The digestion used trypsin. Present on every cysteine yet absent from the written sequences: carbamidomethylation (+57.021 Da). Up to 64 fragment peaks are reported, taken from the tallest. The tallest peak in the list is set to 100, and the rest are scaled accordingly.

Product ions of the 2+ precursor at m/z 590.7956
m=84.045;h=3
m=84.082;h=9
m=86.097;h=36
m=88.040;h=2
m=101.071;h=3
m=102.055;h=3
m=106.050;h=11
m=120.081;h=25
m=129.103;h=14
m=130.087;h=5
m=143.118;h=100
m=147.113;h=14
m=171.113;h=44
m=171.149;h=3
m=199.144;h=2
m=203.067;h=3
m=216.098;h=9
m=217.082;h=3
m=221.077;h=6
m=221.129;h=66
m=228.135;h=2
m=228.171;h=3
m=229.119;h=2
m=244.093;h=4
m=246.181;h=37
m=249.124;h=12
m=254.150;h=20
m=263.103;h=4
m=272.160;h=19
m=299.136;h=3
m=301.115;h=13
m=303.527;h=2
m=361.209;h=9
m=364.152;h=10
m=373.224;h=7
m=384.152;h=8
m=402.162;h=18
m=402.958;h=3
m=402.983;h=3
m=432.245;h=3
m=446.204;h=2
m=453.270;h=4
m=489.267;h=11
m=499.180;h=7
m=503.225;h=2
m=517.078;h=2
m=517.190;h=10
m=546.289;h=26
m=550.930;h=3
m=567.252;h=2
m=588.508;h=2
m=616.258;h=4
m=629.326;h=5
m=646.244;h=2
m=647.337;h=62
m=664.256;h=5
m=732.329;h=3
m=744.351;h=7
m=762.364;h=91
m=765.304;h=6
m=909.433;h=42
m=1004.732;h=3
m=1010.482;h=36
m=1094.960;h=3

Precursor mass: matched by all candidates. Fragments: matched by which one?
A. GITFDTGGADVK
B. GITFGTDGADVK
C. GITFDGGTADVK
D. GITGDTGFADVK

A. Tally of matched b and y ions: 12 for A, 10 for B, 10 for C and 8 for D.

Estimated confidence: very strong
Fragment ions: 143.118 (a2), 762.364 (y8), 221.129 (internal-TF-CO), 647.337 (y7), 171.113 (b2), 909.433 (y9), 246.181 (y2), 1010.482 (y10), 86.097 (Imm-L/I), 546.289 (y6), 120.081 (Imm-F), 254.150 (b3-H2O), 272.160 (b3), 129.103 (y1-H2O), 147.113 (y1), 301.115 (internal-GGAD), 249.124 (internal-TF), 489.267 (y5), 364.152 (internal-TFD), 216.098 (internal-TGG), 84.082 (Imm-K-NH3), 361.209 (y3), 744.351 (y8-H2O), 130.087 (y1-NH3), 629.326 (y7-H2O), 263.103 (internal-FD), 244.093 (internal-GAD), 217.082 (internal-DT), 228.171 (y2-H2O), 432.245 (y4), 88.040 (Imm-D)